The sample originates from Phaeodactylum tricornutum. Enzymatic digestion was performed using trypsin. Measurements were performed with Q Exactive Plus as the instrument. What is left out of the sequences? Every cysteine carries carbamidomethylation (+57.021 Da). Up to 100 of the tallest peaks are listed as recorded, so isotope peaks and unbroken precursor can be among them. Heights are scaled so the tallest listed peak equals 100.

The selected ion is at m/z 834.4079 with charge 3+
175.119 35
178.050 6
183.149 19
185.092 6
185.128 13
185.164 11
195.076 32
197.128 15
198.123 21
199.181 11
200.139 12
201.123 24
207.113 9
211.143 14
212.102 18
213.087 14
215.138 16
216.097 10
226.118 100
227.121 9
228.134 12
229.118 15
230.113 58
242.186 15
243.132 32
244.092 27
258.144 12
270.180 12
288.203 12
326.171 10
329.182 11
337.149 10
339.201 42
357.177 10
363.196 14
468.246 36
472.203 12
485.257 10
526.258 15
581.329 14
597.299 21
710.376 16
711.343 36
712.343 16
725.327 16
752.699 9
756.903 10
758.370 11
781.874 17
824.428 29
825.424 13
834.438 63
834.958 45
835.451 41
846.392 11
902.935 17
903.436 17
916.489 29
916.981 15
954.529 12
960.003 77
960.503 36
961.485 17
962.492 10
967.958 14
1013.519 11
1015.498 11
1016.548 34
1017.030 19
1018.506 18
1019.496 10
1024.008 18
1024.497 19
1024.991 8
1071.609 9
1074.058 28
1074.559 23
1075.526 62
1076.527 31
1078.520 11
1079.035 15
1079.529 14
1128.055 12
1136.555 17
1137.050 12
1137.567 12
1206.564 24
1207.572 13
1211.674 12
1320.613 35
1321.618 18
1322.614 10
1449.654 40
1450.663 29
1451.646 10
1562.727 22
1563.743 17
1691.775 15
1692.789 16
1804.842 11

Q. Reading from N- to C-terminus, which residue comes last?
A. R, that is, arginine.

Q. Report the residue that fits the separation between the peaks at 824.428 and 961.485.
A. Gap: 137.057 | Match: histidine (H) | Residue mass: 137.059

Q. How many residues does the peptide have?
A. Length: 22 residues.

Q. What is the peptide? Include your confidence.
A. TQPQLELEIENMGGHLNAYTSR
Probability: 99%

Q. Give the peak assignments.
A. 175.119: y1, 363.196: y3, 526.258: y4, 597.299: y5, 711.343: y6, 824.428: y7, 961.485: y8, 1018.506: y9, 1075.526: y10, 1206.564: y11, 1320.613: y12, 1449.654: y13, 725.327: y13++, 1562.727: y14, 781.874: y14++, 1691.775: y15, 846.392: y15++, 1804.842: y16, 902.935: y16++, 1024.008: y18++, 1136.555: y20++, 230.113: b2, 1015.498: y18-NH3++, 1079.035: y19-H2O++, 1128.055: y20-NH3++, 212.102: b2-H2O, 213.087: b2-NH3, 339.201: int PQL, 357.177: int IEN, 468.246: int PQLE, 485.257: int LELE, 581.329: int PQLEL, 710.376: int PQLELE, 712.343: y6 isotope, 825.424: y7 isotope, 903.436: y16++ isotope, 962.492: y8 isotope, 1076.527: y10 isotope, 1079.529: y19-H2O++ isotope, 1137.050: y20++ isotope, 1207.572: y11 isotope, 1321.618: y12 isotope, 1322.614: y12 2nd isotope, 1450.663: y13 isotope, 1563.743: y14 isotope, 1692.789: y15 isotope